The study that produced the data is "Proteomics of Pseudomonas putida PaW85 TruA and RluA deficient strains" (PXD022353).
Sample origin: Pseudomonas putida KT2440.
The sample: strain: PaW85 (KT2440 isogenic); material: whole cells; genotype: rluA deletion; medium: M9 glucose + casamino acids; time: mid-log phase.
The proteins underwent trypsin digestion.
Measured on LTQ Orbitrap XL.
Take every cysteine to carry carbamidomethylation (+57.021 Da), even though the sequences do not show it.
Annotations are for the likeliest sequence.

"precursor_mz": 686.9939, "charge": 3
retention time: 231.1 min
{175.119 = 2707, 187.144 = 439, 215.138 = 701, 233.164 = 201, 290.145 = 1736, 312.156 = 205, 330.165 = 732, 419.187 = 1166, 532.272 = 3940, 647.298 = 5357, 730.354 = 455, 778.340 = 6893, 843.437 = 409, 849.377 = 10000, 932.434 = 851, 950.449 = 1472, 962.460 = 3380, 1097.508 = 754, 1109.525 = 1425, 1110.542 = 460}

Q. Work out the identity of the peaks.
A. 175.12 y1; 187.14 a2; 215.14 b2; 290.15 y2; 312.16 b3-H2O; 330.17 b3; 419.19 y3; 532.27 y4; 647.30 y5; 778.34 y6; 849.38 y7; 932.43 b9-H2O; 950.45 b9; 962.46 y8; 1097.51 b10; 1109.53 y9

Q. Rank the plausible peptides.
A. LTDVYADTAFLAMDLEDR
Match probability: 0.99